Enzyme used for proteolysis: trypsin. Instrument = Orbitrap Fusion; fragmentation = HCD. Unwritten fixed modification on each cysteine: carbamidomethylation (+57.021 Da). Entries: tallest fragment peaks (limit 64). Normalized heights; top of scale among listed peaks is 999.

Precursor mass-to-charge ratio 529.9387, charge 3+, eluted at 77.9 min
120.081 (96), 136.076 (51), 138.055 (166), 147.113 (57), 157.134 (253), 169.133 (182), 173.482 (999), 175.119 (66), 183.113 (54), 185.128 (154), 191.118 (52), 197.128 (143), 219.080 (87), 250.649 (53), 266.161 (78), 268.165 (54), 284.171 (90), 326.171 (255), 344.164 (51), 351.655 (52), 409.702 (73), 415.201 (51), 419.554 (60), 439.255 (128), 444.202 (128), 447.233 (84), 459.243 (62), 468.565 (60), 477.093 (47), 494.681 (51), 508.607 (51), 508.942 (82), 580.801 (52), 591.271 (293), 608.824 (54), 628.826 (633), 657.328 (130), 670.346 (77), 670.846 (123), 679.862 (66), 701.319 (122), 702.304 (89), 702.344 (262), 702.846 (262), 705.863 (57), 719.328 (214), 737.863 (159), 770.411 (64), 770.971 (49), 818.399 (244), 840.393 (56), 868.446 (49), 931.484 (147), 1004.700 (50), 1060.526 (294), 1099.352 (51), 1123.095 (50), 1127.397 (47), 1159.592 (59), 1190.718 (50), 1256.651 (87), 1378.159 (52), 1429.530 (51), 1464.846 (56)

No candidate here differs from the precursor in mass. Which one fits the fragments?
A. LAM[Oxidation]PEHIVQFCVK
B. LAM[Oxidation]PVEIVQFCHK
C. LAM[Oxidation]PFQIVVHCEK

(B)

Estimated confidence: 0.99
Interpreted peaks:
ion	m/z
immonium F	120.08
y1+	147.11
a2+	157.13
int. PV-CO	169.13
b2+	185.13
int. PV	197.13
int. AM[Oxidation]	219.08
y2-H2O+	266.16
b3-CH4SO+	268.17
y2+	284.17
int. PVE	326.17
int. M[Oxidation]PV	344.16
y5-NH3++	351.66
y6++	409.70
int. AM[Oxidation]PV	415.20
y10+++	419.55
int. PVEI	439.26
y3+	444.20
y11+++	468.57
prec-CH4SO+++	508.61
prec-CH4SO+++ 13C	508.94
y4+	591.27
y10++	628.83
b6+	657.33
y11-CH4SO++	670.35
y11-CH4SO++ 13C	670.85
y5-NH3+	702.30
y11++	702.34
y11++ 13C	702.85
y12-CH4SO++	705.86
y5+	719.33
y12++	737.86
b7+	770.41
y6+	818.40
y7+	931.48
y8+	1060.53
y9+	1159.59
y10+	1256.65